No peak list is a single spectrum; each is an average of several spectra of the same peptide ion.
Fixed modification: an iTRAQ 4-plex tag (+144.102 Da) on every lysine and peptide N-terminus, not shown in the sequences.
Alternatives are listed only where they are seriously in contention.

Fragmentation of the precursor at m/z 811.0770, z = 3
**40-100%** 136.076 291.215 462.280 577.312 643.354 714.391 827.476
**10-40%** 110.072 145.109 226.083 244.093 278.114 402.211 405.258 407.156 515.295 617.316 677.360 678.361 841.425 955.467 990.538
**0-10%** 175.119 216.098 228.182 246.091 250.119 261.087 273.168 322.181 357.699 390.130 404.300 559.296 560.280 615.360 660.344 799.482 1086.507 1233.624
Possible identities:
1. QELQAIYNELMNYTNGNK (confidence 99%)
Share of listed intensity explained: 73%
Protein: Merozoite surface protein 9 (MSP9, Q8I5D2)
Stretches of unproven order: N8-E9, L10-N15
Fragment annotation: imm(Y) at 136.076; cleaved tag at 145.109; int TN at 216.098; int NE-H2O at 226.083; int NE at 244.093; int MN at 246.091; int YN-CO at 250.119; b(1) at 273.168; int YN at 278.114; y(1) at 291.215; b(2) at 402.211; y(2) at 405.258; int YNE at 407.156; y(3) at 462.280; b(3) at 515.295; y(4)-NH3 at 559.296; a(4) at 615.360; b(4) at 643.354; y(5)-NH3 at 660.344; b(5) at 714.391; a(6) at 799.482; b(6) at 827.476; b(7) at 990.538; b(9) at 1233.624

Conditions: Derived from Plasmodium falciparum. Fragmented by HCD.